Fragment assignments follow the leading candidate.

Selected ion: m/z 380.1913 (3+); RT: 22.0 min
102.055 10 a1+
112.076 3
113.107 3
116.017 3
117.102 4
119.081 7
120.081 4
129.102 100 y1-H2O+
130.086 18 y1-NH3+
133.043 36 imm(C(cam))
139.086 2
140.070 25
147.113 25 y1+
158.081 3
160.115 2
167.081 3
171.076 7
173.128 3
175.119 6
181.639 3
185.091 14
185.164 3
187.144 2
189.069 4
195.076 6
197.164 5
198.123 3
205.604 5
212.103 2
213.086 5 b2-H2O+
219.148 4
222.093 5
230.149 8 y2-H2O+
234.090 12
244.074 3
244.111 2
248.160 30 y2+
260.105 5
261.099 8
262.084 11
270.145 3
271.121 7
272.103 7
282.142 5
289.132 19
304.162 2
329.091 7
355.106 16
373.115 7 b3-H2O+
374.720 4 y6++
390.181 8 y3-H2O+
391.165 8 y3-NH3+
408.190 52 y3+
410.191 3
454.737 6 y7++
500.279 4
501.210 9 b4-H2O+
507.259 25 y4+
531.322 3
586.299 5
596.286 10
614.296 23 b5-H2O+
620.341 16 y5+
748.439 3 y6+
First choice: ETC[Carbamidomethyl]KLVC[Carbamidomethyl]TK (prob. 99%)
Mods: carbamidomethylation on C3 and carbamidomethylation on C7
Chemical formula: C46H83N13O16S2
Calculated mass: 1137.5522 Da
Mass error: -0.1 ppm
Intensity explained: 60%
Bonds covered: 7 of 8
Taxon: Homo sapiens

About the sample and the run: organism=Homo sapiens. Experimental condition: material: colon tissue; method: LC-MS/MS, Q Exactive HF. Enzyme: trypsin. These are HCD spectra.